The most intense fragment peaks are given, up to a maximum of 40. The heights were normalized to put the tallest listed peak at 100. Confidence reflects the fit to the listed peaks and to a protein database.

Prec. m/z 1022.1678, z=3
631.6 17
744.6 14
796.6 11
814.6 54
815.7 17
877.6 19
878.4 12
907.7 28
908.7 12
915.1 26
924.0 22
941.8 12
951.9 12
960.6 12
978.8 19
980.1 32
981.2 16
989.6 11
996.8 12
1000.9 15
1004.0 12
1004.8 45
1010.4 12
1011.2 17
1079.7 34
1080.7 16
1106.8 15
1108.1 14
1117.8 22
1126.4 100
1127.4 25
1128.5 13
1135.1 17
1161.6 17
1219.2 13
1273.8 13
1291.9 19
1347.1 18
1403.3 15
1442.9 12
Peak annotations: 631.6 -> y6; 744.6 -> y7; 796.6 -> b8-H2O; 814.6 -> b8; 815.7 -> b8 isotope; 907.7 -> y8; 908.7 -> y8 isotope; 978.8 -> y9; 980.1 -> b21++; 1079.7 -> b23++; 1106.8 -> y10; 1126.4 -> y23++; 1219.2 -> y24++; 1273.8 -> y12-H2O; 1291.9 -> y12; 1442.9 -> b16
Best match: IAIGESGWPSSGGDGATTENAQAYLSGLINK
Probability: 0.90
Other possibilities: none found
Precursor mass error: +1.0 ppm
Share of listed intensity explained: 50%
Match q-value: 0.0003
Measured neutral mass: 3063.482 Da
Residues the ladder does not order: I1-G7, P9-A16, T17-E19, N20-A21, S26-K31

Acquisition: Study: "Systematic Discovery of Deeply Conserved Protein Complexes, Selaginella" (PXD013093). Origin (species): Selaginella moellendorffii. Sample details: run type: fraction series; material: green tissue; extract: native protein extract, size exclusion chromatography; fraction: SEC fraction 30. Peptides were generated by digestion with trypsin. Acquisition instrument: Orbitrap Fusion Lumos. Fragment tolerance: 0.5 m/z.